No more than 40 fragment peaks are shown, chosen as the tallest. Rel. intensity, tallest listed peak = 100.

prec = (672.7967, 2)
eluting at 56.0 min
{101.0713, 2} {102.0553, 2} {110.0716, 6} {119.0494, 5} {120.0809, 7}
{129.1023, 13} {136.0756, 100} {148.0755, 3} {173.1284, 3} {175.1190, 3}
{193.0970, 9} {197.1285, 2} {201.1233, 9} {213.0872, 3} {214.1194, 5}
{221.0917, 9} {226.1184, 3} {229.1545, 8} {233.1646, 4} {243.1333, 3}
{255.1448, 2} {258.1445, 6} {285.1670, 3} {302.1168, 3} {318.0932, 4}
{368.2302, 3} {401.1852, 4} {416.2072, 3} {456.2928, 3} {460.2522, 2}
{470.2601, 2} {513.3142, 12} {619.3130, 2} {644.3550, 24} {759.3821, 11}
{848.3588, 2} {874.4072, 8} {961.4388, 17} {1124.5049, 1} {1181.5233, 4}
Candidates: {"YGYSDDMGARPL": "firm, 99%"}
PTMs: none | Elemental formula: C58H85N15O20S | Monoisotopic mass: 1343.5816 Da | Precursor mass error: -2.0 ppm | Share of listed intensity explained: 70% | Cleavages seen: 9 of 11 | Protein: Heat shock protein 104 (HSP104, P31539) | Protein positions: 817-828 | Taxon: Saccharomyces cerevisiae | Observed mass: 1343.579 Da | Termini: one end was not made by the enzyme | Residues whose order the peaks leave open: A9-R10, P11-L12
Explained peaks: 229.1545 = y2, 456.2928 = y4, 513.3142 = y5, 644.3550 = y6, 759.3821 = y7, 874.4072 = y8, 961.4388 = y9, 1124.5049 = y10, 1181.5233 = y11, 221.0917 = b2, 368.2302 = y3-NH3, 193.0970 = a2, 285.1670 = internal-GAR, 318.0932 = internal-SDD, 416.2072 = internal-MGAR, 136.0756 = imm. Y

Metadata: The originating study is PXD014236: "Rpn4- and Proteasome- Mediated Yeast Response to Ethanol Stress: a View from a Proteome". Organism(s): Saccharomyces cerevisiae. Baker's yeast strains (wild type, RPN4 deletion, and reduced-proteasome PRE1 promoter mutant) were exposed briefly to ethanol. The proteomes were compared to see how the ubiquitin-proteasome system and Rpn4 shape the ethanol stress response. Sample details: medium: YPD. The enzyme used for digestion was trypsin. The peptides were measured on Q Exactive HF.